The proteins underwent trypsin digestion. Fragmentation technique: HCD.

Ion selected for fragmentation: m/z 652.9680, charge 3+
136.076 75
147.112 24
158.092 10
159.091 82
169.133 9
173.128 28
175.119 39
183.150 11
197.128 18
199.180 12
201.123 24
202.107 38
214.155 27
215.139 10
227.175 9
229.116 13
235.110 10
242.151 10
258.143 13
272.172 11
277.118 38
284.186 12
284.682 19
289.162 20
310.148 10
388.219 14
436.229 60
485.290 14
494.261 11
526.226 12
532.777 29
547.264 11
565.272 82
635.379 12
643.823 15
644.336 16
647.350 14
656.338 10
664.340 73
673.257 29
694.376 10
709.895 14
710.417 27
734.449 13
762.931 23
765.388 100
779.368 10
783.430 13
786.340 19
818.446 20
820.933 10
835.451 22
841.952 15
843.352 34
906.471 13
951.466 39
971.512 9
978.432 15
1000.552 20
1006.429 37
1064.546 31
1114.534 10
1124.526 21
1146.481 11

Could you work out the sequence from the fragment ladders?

At charge 3+, a precursor m/z of 652.9680 gives a neutral mass of 1955.882 Da.

y series, read from the C-terminus, beginning at water plus a proton (19.018):
y1 175.119: +156.101 = R
y 289.162: +114.043 = possibly N, or G + G
y 436.229: +147.067 = F
y 565.272: +129.043 = E
y 664.340: +99.068 = V
y 765.388: +101.048 = T
y 951.466: +186.078 = W
y 1114.534: +163.068 = Y
Between the last y ion and the whole peptide (MH+): 842.36 = an unresolved gap

Starting from a proton (1.007), the b series reads from the N-terminus:
b 310.148: +309.141 = an unresolved gap
b 526.226: +216.078 = a gap that fits D + T, or E + S (order open)
b 673.257: +147.031 = M(+15.99)
b 786.340: +113.083 = L/I
b 1006.429: +220.089 = a gap that fits G + Y (order open)

Joining the ladders at b 786.340 and y 1114.534: 57.02 = G

These steps get as far as <309.141><216.078>M[Oxidation]LGYWTVEF<114.043>R, leaving the gaps open. L stands for leucine or isoleucine, which have the same mass.

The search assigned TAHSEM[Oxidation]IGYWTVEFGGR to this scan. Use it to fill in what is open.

Gap 309.141 -> TAH (309.144)
Gap 216.078 -> SE (216.075)
Gap 114.043 -> GG (114.043)
Its calculated mass is 1955.884 Da, and the precursor gives 1955.882.

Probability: 99%
Fragment ions:
imm(Y) 136.076
y1-NH3 158.092
imm(W) 159.091
internal-TV-CO 173.128
y1 175.119
internal-TV 201.123
internal-VE 229.116
internal-EF 277.118
y3 289.162
b3 310.148
y4 436.229
b5 526.226
y5-H2O 547.264
y5 565.272
y6 664.340
b6 673.257
y7 765.388
b8-CH4SO 779.368
b7 786.340
y8 951.466
a9 978.432
b9 1006.429
y9 1114.534